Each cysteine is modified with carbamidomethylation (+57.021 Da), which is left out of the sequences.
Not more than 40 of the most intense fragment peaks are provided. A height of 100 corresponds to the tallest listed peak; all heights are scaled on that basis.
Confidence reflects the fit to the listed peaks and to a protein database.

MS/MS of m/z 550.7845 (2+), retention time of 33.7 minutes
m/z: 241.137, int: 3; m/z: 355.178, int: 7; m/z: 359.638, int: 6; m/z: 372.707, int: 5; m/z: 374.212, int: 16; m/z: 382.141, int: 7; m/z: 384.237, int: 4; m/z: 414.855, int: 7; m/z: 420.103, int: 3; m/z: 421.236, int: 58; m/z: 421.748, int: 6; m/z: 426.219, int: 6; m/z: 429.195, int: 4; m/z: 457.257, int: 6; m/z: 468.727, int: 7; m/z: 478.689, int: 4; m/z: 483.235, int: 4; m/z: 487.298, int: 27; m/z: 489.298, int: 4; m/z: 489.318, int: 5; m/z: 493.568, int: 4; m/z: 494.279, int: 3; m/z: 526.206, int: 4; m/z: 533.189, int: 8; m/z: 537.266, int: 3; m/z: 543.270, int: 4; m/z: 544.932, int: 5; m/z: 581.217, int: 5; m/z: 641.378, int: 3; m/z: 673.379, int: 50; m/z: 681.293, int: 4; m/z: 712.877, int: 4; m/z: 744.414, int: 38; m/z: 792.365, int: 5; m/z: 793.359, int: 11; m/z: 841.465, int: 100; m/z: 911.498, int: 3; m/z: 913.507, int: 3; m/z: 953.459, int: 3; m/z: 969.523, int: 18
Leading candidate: MGAPAWLAQR
Assignment confidence: near certain, 99%
Other contenders: none
Modifications: none
Elemental formula: C49H77N15O12S
Monoisotopic mass: 1099.5597 Da
Mass error: -4.8 ppm
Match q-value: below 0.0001
Protein match: Aldehyde dehydrogenase (CCNA_00424, A0A0H3C6U9)
Observed mass: 1099.554 Da
Cleavage: one end was not made by the enzyme
Fragment assignments:
m/z: 241.137, int: 3, label: ?; m/z: 355.178, int: 7, label: int(PAW); m/z: 359.638, int: 6, label: ?; m/z: 372.707, int: 5, label: y6++; m/z: 374.212, int: 16, label: y3; m/z: 382.141, int: 7, label: ?; m/z: 384.237, int: 4, label: ?; m/z: 414.855, int: 7, label: ?; m/z: 420.103, int: 3, label: ?; m/z: 421.236, int: 58, label: y7++; m/z: 421.748, int: 6, label: ?; m/z: 426.219, int: 6, label: ?; m/z: 429.195, int: 4, label: ?; m/z: 457.257, int: 6, label: ?; m/z: 468.727, int: 7, label: ?; m/z: 478.689, int: 4, label: ?; m/z: 483.235, int: 4, label: ?; m/z: 487.298, int: 27, label: y4; m/z: 489.298, int: 4, label: ?; m/z: 489.318, int: 5, label: ?; m/z: 493.568, int: 4, label: ?; m/z: 494.279, int: 3, label: ?; m/z: 526.206, int: 4, label: ?; m/z: 533.189, int: 8, label: ?; m/z: 537.266, int: 3, label: ?; m/z: 543.270, int: 4, label: ?; m/z: 544.932, int: 5, label: ?; m/z: 581.217, int: 5, label: ?; m/z: 641.378, int: 3, label: ?; m/z: 673.379, int: 50, label: y5; m/z: 681.293, int: 4, label: ?; m/z: 712.877, int: 4, label: ?; m/z: 744.414, int: 38, label: y6; m/z: 792.365, int: 5, label: ?; m/z: 793.359, int: 11, label: ?; m/z: 841.465, int: 100, label: y7; m/z: 911.498, int: 3, label: ?; m/z: 913.507, int: 3, label: ?; m/z: 953.459, int: 3, label: ?; m/z: 969.523, int: 18, label: y9

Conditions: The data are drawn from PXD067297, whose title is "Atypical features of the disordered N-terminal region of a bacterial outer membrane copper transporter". The sample is from Caulobacter vibrioides NA1000. Protein digestion was performed with trypsin. The experiment used timsTOF Pro as its mass spectrometer.